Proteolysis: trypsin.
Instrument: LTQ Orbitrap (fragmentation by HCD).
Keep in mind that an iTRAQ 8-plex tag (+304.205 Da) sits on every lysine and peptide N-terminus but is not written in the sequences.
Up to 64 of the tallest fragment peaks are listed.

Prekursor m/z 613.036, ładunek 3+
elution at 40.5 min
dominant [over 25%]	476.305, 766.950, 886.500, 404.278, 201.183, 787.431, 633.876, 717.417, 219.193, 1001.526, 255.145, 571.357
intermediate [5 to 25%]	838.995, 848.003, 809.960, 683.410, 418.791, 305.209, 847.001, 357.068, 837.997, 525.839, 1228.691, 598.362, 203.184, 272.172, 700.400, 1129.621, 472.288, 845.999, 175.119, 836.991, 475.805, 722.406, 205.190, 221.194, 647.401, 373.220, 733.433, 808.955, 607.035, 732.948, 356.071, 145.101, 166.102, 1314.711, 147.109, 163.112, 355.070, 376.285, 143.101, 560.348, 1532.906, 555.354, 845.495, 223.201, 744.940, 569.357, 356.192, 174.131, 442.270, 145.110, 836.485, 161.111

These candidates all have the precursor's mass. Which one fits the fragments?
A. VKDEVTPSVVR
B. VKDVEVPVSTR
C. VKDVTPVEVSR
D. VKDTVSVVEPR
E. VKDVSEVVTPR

Option: E; peptide: VKDVSEVVTPR.

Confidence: 99%
Peak annotations: y1 at 175.119 | y2-NH3 at 255.145 | y2 at 272.172 | y3-NH3 at 356.192 | y3 at 373.220 | a1 at 376.285 | b1 at 404.278 | b2++ at 418.791 | y4 at 472.288 | b3++ at 476.305 | b4++ at 525.839 | b5-H2O++ at 560.348 | b5++ at 569.357 | y5 at 571.357 | precursor-H2O+++ at 607.035 | b6++ at 633.876 | KDV internal at 647.401 | b7++ at 683.410 | y6 at 700.400 | y10++ at 717.417 | b8++ at 732.948 | y7 at 787.431 | y8 at 886.500 | y9 at 1001.526